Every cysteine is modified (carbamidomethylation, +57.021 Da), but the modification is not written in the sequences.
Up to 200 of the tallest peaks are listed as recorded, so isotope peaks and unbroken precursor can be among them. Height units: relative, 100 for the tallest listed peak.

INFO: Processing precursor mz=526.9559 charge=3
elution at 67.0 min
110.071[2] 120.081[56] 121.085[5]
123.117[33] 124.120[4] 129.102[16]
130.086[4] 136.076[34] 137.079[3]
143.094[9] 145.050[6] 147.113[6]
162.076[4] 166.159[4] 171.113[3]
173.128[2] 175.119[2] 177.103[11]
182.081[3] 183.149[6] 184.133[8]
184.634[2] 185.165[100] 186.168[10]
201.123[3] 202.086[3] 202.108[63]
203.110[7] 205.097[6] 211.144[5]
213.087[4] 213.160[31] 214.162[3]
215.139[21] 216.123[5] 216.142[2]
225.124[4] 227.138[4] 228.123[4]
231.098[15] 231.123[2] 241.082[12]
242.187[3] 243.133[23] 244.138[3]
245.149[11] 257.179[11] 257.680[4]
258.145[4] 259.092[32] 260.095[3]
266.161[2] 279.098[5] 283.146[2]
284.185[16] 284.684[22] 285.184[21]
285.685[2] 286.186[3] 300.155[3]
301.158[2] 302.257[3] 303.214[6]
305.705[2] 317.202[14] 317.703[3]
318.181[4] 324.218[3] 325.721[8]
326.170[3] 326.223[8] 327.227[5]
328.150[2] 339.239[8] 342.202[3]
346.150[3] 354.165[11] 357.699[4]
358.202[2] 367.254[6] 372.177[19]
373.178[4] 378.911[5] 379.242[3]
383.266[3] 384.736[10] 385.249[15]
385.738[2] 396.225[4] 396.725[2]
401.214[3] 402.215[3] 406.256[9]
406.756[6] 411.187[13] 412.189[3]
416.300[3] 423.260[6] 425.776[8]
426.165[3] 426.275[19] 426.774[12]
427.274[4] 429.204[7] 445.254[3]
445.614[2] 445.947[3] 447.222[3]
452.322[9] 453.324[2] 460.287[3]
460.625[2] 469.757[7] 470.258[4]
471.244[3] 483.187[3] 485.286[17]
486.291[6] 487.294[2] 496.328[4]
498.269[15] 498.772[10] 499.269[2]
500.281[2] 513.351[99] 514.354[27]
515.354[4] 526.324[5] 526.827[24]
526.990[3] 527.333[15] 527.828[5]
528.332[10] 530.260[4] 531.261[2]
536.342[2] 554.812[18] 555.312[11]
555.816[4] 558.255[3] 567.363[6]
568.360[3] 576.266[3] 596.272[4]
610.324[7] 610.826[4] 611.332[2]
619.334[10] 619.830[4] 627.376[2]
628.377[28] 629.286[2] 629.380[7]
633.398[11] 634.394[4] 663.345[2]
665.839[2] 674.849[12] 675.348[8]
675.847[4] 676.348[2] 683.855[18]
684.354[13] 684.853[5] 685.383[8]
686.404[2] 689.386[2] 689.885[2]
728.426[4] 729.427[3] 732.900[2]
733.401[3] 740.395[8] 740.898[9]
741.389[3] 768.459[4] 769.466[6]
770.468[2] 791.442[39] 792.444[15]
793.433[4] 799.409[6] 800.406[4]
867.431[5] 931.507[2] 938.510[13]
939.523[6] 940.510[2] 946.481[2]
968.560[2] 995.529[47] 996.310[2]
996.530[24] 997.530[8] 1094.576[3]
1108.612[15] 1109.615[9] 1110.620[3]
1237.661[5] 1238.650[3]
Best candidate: VLEELGFYDPIRK
Conf.: 99%
Calculated mass: 1577.8453 Da; Matched intensity: 59%; Cleavages seen: 12 of 12; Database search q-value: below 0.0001; Protein match: Small ribosomal subunit protein bS16c (rps16, D1J702); Order not fixed by the main ion series: none
Fragment ions:
- 120.081: imm F
- 121.085: imm F 13C
- 129.102: y1-H2O
- 130.086: y1-NH3
- 136.076: imm Y
- 137.079: imm Y 13C
- 147.113: y1
- 171.113: int LG
- 177.103: int GF-CO
- 183.149: int PI-CO
- 185.165: a2
- 186.168: a2 13C
- 205.097: int GF
- 211.144: int PI
- 213.087: int DP
- 213.160: b2
- 214.162: b2 13C
- 215.139: int LE-CO
- 216.142: int LE-CO 13C
- 225.124: int LE-H2O
- 231.098: int EE-CO
- 241.082: int EE-H2O
- 243.133: int LE
- 244.138: int LE 13C
- 257.179: y4++
- 257.680: y4++ 13C
- 259.092: int EE
- 260.095: int EE 13C
- 279.098: int YD
- 300.155: int ELG
- 303.214: y2
- 318.181: int LGF
- 326.170: int DPI
- 342.202: b3
- 354.165: int LEE-H2O
- 372.177: int LEE
- 373.178: int LEE 13C
- 396.225: y6++
- 396.725: y6++ 13C
- 416.300: y3
- 426.165: int FYD
- 447.222: int ELGF
- 469.757: y7++
- 470.258: y7++ 13C
- 471.244: b4
- 483.187: int GFYD
- 496.328: y4-NH3
- 498.269: y8++
- 498.772: y8++ 13C
- 499.269: y8++ 13C2
- 513.351: y4
- 514.354: y4 13C
- 515.354: y4 13C2
- 554.812: y9++
- 555.312: y9++ 13C
- 555.816: y9++ 13C2
- 610.324: y10-H2O++
- 610.826: y10-H2O++ 13C
- 611.332: y10-H2O++ 13C2
- 619.334: y10++
- 619.830: y10++ 13C
- 628.377: y5
- 629.380: y5 13C
- 674.849: y11-H2O++
- 675.348: y11-H2O++ 13C
- 675.847: y11-H2O++ 13C2
- 676.348: y11-H2O++ 13C3
- 683.855: y11++
- 684.354: y11++ 13C
- 684.853: y11++ 13C2
- 740.395: y12++
- 740.898: y12++ 13C
- 791.442: y6
- 792.444: y6 13C
- 938.510: y7
- 995.529: y8
- 996.530: y8 13C
- 997.530: y8 13C2
- 1108.612: y9
- 1109.615: y9 13C
- 1110.620: y9 13C2
- 1237.661: y10

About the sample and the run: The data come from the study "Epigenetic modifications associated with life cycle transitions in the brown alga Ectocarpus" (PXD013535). Organism: Ectocarpus siliculosus. Conditions of this sample: strain: Ec32; material: histones from isolated nuclei; extract: acid-extracted histones, SDS-PAGE gel band, protease digest. Protease used: trypsin. Instrument: Q Exactive HF-X (fragmentation by HCD).